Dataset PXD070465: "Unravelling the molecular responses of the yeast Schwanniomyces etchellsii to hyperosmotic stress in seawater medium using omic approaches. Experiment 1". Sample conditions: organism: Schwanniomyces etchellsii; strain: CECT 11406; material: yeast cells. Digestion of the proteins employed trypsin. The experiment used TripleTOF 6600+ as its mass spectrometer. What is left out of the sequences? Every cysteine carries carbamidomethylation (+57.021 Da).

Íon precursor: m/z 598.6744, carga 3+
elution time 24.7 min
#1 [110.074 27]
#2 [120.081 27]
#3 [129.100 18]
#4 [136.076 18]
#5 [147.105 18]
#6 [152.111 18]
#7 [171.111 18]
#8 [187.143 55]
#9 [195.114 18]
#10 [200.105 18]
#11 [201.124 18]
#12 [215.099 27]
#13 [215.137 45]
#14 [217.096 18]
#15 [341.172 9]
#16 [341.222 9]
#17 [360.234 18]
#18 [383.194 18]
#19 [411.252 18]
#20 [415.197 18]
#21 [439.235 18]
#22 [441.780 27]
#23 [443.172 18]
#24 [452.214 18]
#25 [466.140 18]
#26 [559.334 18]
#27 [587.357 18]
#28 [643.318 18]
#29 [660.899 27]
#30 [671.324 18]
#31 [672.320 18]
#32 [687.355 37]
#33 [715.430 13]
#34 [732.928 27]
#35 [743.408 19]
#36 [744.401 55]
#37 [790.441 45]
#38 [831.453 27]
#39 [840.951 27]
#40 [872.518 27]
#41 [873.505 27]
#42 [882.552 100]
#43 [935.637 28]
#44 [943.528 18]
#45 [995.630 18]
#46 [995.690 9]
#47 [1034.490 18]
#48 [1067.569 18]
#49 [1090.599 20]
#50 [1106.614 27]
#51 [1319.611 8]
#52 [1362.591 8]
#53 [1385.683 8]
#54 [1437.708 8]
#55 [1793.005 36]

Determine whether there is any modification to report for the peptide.
The answer is no.

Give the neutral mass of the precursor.
From (m/z − 1.00728) × 3 we get 1793.001 Da.

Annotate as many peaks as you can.
mz,ion
152.111,y2(2+)
187.143,a2
215.137,b2
360.234,y3
383.194,internal-GPLD
441.780,y8(2+)
587.357,y5
660.899,y12(2+)
732.928,y14(2+)
790.441,y15(2+)
840.951,y16(2+)
882.552,y8
995.630,y9

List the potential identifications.
LTDSGPLDIPVVINGKR
Probability: 0.99

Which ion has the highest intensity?
m/z 882.552 is due to y8, that is, the last 8 residues (PVVINGKR), charge 1+.